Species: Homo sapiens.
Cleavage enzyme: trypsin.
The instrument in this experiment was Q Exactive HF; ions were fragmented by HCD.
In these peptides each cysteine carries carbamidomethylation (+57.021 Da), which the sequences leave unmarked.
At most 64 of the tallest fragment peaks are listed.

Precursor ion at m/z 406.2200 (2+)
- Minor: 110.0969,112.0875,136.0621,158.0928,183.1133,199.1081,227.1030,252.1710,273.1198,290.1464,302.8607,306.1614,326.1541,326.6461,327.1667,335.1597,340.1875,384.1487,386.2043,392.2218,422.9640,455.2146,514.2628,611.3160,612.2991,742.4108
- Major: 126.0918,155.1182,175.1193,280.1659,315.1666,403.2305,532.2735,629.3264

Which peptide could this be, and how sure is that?
S[-18.0106]LPELDR (probable, 90%)

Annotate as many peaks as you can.
* 175.1193 = y1
* 290.1464 = y2
* 403.2305 = y3
* 532.2735 = y4
* 629.3264 = y5
* 315.1666 = y5++
* 742.4108 = y6
* 183.1133 = b2
* 280.1659 = b3
* 158.0928 = y1-NH3
* 273.1198 = y2-NH3
* 386.2043 = y3-NH3
* 514.2628 = y4-H2O
* 611.3160 = y5-H2O
* 612.2991 = y5-NH3
* 306.1614 = y5-H2O++
* 155.1182 = a2
* 252.1710 = a3
* 199.1081 = int PE-CO
* 227.1030 = int PE
* 340.1875 = int LPE
* 455.2146 = int PELD
* 112.0875 = R-NH3 immonium

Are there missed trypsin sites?
It has none.

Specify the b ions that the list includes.
b2 and b3.